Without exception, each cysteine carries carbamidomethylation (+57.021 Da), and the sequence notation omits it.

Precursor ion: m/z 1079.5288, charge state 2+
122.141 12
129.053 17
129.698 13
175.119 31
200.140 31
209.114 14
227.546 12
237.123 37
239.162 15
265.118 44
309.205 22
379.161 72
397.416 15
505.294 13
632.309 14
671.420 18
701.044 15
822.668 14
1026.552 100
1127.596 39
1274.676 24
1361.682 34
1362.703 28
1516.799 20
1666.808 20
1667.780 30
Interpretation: TYNISAM(+15.99)SFTPEELAQALR, probability 99%
Mods: oxidation on M7
Molecular formula: C94H148N24O32S
Mass error: +0.8 ppm
Bonds covered: 9 of 18
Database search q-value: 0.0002
Measured neutral mass: 2157.043 Da
Order taken from the database: T1-Y2, S5-M7, P11-E13, L14-L18
Peak annotations: 175.119 y1 | 237.123 a2 | 265.118 b2 | 379.161 b3 | 632.309 b6-H2O | 671.420 y6 | 1026.552 y9 | 1127.596 y10 | 1274.676 y11 | 1361.682 y12 | 1666.808 y15

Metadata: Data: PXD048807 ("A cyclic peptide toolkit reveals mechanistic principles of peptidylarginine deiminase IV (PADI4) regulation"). Sampled organism(s): Mus musculus. Sample details: strain: E14 mouse embryonic stem cells; material: cell lysate; genotype: stable expression of human PADI4; extract: cyclic peptide pull-down. Peptides were produced with trypsin as the protease. The instrument was Q Exactive, and the fragmentation method was HCD.